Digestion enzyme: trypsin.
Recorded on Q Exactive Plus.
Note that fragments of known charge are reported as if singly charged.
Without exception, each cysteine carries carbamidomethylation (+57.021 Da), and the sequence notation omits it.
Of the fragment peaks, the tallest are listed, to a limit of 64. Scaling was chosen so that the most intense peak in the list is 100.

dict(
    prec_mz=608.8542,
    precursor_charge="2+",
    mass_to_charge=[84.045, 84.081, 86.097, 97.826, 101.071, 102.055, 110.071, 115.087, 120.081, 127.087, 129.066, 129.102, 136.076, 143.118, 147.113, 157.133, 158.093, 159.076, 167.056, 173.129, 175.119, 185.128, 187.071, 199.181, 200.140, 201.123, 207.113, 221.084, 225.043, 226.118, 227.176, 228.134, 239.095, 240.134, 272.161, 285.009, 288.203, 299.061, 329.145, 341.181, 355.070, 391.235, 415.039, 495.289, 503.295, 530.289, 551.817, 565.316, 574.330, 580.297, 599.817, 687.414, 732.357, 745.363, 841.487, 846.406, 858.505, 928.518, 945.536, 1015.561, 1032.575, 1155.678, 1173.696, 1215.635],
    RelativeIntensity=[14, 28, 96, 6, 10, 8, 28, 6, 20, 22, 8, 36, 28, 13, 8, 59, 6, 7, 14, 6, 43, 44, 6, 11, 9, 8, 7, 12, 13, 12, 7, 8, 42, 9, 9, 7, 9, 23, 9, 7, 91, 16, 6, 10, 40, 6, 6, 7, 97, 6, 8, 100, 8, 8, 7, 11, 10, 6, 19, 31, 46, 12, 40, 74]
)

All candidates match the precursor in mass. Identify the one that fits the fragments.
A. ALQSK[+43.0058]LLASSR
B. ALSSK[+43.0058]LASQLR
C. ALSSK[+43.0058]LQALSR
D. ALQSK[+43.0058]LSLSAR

Option B.

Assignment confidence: fairly confident
Peaks accounted for: 687.414 = y6+, 574.330 = y5+, 86.097 = immonium L/I, 157.133 = a2+, 1032.575 = y9+, 185.128 = b2+, 175.119 = y1+, 503.295 = y4+, 1015.561 = y9-NH3+, 945.536 = y8+, 84.045 = immonium Q-NH3, 858.505 = y7+, 101.071 = immonium Q, 272.161 = b3+, 288.203 = y2+, 201.123 = internal LS, 841.487 = y7-NH3+, 159.076 = internal AS, 341.181 = b4-H2O+, 158.093 = y1-NH3+, 928.518 = y8-NH3+, 173.129 = internal LS-CO, 530.289 = b5+